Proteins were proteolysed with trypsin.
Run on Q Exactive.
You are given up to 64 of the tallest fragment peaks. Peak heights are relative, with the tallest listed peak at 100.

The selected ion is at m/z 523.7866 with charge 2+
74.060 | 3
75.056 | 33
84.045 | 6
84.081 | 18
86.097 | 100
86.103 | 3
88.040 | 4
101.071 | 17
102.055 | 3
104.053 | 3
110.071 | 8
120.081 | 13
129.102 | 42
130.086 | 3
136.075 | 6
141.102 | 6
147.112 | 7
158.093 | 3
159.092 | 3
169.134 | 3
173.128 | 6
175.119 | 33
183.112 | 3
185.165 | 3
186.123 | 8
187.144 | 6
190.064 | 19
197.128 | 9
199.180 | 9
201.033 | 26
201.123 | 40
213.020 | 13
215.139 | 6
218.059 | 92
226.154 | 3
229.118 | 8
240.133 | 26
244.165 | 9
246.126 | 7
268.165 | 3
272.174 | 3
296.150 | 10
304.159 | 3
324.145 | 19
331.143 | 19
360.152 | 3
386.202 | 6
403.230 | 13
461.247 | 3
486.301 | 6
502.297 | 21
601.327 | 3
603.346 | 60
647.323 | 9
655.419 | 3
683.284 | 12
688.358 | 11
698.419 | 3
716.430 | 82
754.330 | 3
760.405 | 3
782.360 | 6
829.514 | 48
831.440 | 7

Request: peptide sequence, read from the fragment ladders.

The 2+ precursor at m/z 523.7866 corresponds to a neutral mass of 1045.559 Da.

y series, C-terminal end first, starting from the mass of water plus a proton (19.018):
y1 175.119: +156.101 = R
y2 304.159: +129.040 = E
y3 403.230: +99.071 = V
y4 502.297: +99.067 = V
y5 603.346: +101.049 = T
y6 716.430: +113.084 = L/I
y7 829.514: +113.084 = L/I
Intact peptide (MH+) less the final y ion: 217.05 = a gap (could be C(+57.02) + G, in either order)

b ladder from the N-terminus, baseline proton = 1.007:
b2 218.059: +217.052 = a gap (could be C(+57.02) + G, in either order)
b3 331.143: +113.084 = L/I

Putting the steps together: {217.052}LLTVVER. This is not a full sequence. L stands for leucine or isoleucine, which have the same mass.

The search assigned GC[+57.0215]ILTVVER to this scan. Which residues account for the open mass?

217.052 = GC[+57.0215] (calculated 217.052)
Whole peptide: calculated 1045.559 Da, measured 1045.559.

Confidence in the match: 99%
Fragment ions: y1+ = 175.119; y2+ = 304.159; y3+ = 403.230; y4+ = 502.297; y5+ = 603.346; y6+ = 716.430; y7+ = 829.514; b2+ = 218.059; b3+ = 331.143; y1-NH3+ = 158.093; y3-NH3+ = 386.202; y6-H2O+ = 698.419; a2+ = 190.064; int(TV-CO) = 173.128; int(TV-H2O) = 183.112; int(LT-CO) = 187.144; int(LT-H2O) = 197.128; int(TV) = 201.123; int(LT) = 215.139; int(VE) = 229.118; imm. T = 74.060; imm. E-H2O = 84.045; imm. L/I = 86.097; imm. E = 102.055
Probable second peptide in the scan: HWPFDVVSDGGKPK/3 at m/z 523.60, with y1+ = 147.112; y2+ = 244.165; b2+ = 324.145; y5+ = 486.301; y6+ = 601.327; y7+ = 688.358; b6+ = 782.360